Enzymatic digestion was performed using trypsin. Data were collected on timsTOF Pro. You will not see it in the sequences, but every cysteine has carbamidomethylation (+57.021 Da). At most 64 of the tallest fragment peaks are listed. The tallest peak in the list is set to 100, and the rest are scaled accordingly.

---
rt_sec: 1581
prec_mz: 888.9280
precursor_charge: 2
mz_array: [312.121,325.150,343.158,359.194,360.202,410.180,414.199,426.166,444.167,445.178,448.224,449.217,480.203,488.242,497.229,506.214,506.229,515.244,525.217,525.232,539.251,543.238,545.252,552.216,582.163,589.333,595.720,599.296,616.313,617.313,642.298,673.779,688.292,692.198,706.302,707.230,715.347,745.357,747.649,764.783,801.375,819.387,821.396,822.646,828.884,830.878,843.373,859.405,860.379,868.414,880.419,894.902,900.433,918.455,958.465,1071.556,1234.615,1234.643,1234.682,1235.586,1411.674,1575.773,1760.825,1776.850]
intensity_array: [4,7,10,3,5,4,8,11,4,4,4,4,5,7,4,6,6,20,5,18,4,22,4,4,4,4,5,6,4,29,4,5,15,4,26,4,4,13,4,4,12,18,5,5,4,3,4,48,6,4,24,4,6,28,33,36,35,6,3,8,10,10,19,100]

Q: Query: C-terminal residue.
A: Residue: arginine (R).

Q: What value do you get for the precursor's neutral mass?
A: The calculation (m/z − 1.00728) × 2 returns 1775.841 Da.

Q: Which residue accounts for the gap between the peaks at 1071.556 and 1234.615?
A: The interval measures 163.059 and matches tyrosine (Y), residue mass 163.063.

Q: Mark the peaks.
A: 360.202 is y3 +NAR, 616.313 is y5 +QQ, 745.357 is y6 +E, 859.405 is y7 +N, 958.465 is y8 +V, 1071.556 is y9 +L, 1234.615 is y10 +Y, 444.167 is b5, 543.238 is b6 +V, 706.302 is b7 +Y, 819.387 is b8 +L, 918.455 is b9 +V, 599.296 is y5-NH3, 312.121 is b3-H2O, 426.166 is b5-H2O, 525.232 is b6-H2O, 688.292 is b7-H2O, 801.375 is b8-H2O, 900.433 is b9-H2O, 515.244 is a6, 880.419 is precursor-NH3 2+, 1776.850 is precursor, 325.150 is int(VNE-H2O), 343.158 is int(VNE)

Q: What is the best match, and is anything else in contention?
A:
  EAEGGVYLVNEQQNAR (confidence 0.99)

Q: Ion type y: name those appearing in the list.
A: y3, y5, y6, y7, y8, y9 and y10.

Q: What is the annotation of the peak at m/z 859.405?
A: The peak at m/z 859.405 is y7: the last 7 residues (NEQQNAR), charge 1+.